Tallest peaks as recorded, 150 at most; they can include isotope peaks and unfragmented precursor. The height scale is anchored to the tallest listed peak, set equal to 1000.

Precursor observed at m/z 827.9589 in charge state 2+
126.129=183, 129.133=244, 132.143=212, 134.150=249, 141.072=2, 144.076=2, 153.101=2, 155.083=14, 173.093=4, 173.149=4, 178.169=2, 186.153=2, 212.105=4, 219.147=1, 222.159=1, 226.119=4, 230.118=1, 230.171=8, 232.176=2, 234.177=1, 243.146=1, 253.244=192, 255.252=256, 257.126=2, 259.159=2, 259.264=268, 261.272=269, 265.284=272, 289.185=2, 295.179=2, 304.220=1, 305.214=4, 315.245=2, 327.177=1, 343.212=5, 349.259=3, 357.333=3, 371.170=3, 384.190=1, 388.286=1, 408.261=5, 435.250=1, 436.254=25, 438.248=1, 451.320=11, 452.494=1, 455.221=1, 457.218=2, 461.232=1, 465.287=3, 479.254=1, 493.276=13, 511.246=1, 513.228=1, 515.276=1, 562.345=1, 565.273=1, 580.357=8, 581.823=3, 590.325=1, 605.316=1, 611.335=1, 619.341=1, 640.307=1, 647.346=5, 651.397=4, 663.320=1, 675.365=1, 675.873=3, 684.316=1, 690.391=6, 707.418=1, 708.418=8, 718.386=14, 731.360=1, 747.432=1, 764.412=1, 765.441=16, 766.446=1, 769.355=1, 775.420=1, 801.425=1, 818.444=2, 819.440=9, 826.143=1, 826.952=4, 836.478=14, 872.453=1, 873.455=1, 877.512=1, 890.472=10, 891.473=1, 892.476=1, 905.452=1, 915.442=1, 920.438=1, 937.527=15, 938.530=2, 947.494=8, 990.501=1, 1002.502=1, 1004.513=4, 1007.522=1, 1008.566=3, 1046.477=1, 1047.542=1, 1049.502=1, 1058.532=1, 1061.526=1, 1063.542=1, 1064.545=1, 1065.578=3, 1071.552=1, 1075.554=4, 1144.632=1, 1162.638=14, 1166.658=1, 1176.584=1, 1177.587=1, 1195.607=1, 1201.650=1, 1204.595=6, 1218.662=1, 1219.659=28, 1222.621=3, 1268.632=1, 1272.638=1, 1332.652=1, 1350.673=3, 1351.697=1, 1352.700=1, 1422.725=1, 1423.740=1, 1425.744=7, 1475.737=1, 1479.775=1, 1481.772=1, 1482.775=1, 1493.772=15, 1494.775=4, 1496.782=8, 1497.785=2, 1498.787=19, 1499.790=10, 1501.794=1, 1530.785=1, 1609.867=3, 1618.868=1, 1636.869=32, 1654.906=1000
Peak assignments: 451.320: y1 | 580.357: y2 | 651.397: y3 | 708.418: y4 | 765.441: y5 | 836.478: y6 | 937.527: y7 | 1008.566: y8 | 1065.578: y9 | 1162.638: y10 | 581.823: y10^2+ | 1219.659: y11 | 436.254: b1 | 493.276: b2 | 590.325: b3 | 647.346: b4 | 718.386: b5 | 819.440: b6 | 890.472: b7 | 947.494: b8 | 1004.513: b9 | 1075.554: b10 | 1204.595: b11 | 747.432: y5-H2O | 1144.632: y10-H2O | 1201.650: y11-H2O | 801.425: b6-H2O | 872.453: b7-H2O | 408.261: a1 | 690.391: a5 | 1654.906: prec | 305.214: intact tag | 126.129: reporter | 129.133: reporter | 132.143: reporter | 134.150: reporter | 766.446: y5 13C | 873.455: b7-H2O 13C | 891.473: b7 13C | 892.476: b7 13C2 | 938.530: y7 13C
Peptide: (+304.21)-MGPGATAGGAEK(+304.21)
Conf.: fairly confident, 90%
Chemical formula: C58[13C]14H121N15[15N]4O22S; From protein: small monomeric GTPase (Rab1a, A0A3L7IMK5); Protein positions: 176-187; Taxon: Cricetulus griseus; Neutral mass: 1653.903 Da; Order not fixed by the main ion series: none

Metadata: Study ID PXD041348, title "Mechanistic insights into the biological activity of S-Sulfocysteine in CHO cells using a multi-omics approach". Taxonomy: Cricetulus griseus. Conditions of this sample: run type: fraction series; strain: CHO-K1 GS; material: cells; extract: tryptic peptides, high pH reversed-phase fraction; fraction: fraction 3. Digestion was done with trypsin. Analysis was carried out on timsTOF Pro.